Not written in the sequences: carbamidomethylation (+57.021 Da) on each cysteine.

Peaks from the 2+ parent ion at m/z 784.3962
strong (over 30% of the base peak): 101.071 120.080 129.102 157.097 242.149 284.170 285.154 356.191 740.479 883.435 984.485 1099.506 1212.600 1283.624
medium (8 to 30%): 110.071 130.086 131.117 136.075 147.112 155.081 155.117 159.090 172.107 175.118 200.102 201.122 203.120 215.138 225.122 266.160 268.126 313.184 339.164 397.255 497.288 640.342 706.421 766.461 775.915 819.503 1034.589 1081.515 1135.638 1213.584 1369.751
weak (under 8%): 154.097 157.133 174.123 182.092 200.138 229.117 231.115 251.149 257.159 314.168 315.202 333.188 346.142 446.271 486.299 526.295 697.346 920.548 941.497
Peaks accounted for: 101.071 is imm Q, 110.071 is imm H, 129.102 is a1, 130.086 is y1-NH3, 147.112 is y1, 157.097 is b1, 159.090 is imm W, 172.107 is int. QA-CO, 200.102 is int. QA, 201.122 is int. LD-CO, 229.117 is int. LD, 251.149 is int. LH, 257.159 is a2, 266.160 is y2-H2O, 268.126 is b2-NH3, 284.170 is y2, 285.154 is b2, 313.184 is int. QAL, 339.164 is b3-NH3, 356.191 is b3, 397.255 is y3, 526.295 is y4, 640.342 is y5, 697.346 is y12-H2O++, 883.435 is y7, 984.485 is y8, 1099.506 is y9, 1212.600 is y10, 1283.624 is y11
Sequences that fit: {"(carb)-LQALDTGWNELHK": "85%"}
Mods: carbamylation on the N-terminus; Molecular formula: C69H106N20O22; Calculated monoisotopic mass: 1566.7791 Da; Precursor error: -0.8 ppm; Share of listed intensity explained: 61%; Protein match: Spectrin beta chain, non-erythrocytic 1 (SPTBN1, Q01082); Species: Homo sapiens; Observed mass: 1566.778 Da; Order taken from the database: G7-W8

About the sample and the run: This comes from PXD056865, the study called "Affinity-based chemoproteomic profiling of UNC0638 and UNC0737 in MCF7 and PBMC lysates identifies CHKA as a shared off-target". The material is from Homo sapiens. Proteins were proteolysed with trypsin. Acquisition instrument: Q Exactive. Fragment m/z values are singly charged equivalents where a charge could be assigned, and as recorded otherwise.